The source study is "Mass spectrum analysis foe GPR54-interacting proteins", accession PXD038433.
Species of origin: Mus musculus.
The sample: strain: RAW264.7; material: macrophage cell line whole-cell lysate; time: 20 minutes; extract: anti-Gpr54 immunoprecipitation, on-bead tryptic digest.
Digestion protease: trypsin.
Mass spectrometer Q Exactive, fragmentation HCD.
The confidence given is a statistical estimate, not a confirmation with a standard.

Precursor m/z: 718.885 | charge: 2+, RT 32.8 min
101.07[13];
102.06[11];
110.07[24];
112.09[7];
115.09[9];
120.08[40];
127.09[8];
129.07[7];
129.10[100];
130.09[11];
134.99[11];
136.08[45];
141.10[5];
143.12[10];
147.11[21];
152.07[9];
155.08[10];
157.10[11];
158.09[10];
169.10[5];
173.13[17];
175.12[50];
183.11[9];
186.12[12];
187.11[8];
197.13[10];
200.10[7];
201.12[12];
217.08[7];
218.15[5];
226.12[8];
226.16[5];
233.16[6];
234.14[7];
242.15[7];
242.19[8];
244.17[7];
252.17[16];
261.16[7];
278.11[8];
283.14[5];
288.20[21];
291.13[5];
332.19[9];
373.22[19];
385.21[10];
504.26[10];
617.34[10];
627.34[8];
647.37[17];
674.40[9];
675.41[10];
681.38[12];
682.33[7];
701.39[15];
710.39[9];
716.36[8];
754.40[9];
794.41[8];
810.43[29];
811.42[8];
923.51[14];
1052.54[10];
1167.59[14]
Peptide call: [Formyl]-KLDELYGTWRK - 35%; K[Formyl]LDELYGTWRK - 30%
Too few site-determining ions to place the modification firmly.
Measured neutral mass: 1435.755 Da
Matched peaks for the first candidate: 147.11 y1, 647.37 y5, 810.43 y6, 923.51 y7, 1052.54 y8, 1167.59 y9, 157.10 b1, 385.21 b3, 627.34 b5, 130.09 y1-NH3, 252.17 b2-H2O, 129.10 a1, 242.19 a2, 102.06 immonium E, 112.09 immonium R-NH3, 136.08 immonium Y